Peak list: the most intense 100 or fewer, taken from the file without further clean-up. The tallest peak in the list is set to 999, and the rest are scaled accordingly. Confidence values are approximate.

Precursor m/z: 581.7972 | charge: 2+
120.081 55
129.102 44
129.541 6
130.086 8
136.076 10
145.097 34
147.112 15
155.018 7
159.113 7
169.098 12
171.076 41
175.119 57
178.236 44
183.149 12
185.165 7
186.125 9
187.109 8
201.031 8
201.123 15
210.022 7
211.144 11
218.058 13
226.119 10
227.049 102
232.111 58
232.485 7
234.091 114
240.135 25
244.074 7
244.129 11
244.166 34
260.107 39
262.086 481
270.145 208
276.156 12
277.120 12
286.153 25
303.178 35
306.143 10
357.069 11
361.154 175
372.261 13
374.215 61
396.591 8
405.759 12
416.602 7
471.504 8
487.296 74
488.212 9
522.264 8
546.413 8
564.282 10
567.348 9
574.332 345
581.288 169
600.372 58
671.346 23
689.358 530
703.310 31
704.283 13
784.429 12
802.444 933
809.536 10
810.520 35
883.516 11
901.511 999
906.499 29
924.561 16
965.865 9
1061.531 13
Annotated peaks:
175.119: y1+ +R
303.178: y2+ +Q
374.215: y3+ +A
487.296: y4+ +L
574.332: y5+ +S
689.358: y6+ +D
802.444: y7+ +L
901.511: y8+ +V
262.086: b2+ +TC[Carbamidomethyl]
361.154: b3+ +V
286.153: y2-NH3+
671.346: y6-H2O+
784.429: y7-H2O+
522.264: y9-H2O++
244.074: b2-H2O+
234.091: a2+
201.123: internal SL
232.111: internal C[Carbamidomethyl]V-CO
260.107: internal C[Carbamidomethyl]V
Proposed sequence: TC[Carbamidomethyl]VLDSLAQR (0.99)
Mods: carbamidomethylation on C2
Elemental formula: C47H83N15O17S
Theoretical neutral mass: 1161.5812 Da
Mass error: -1.2 ppm
Share of listed intensity explained: 76%
Bonds covered: 8 of 9
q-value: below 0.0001

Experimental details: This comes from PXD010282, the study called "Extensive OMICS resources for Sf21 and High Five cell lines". The study covers Spodoptera frugiperda and Trichoplusia ni. Sample conditions: strain: High Five; material: cells; extract: tryptic peptides, high pH reversed-phase prefractionated; method: MaxQuant Andromeda peak list, HCD FTMS. Digested with trypsin. Where isotope peaks gave a fragment's charge, it was converted to its singly charged m/z.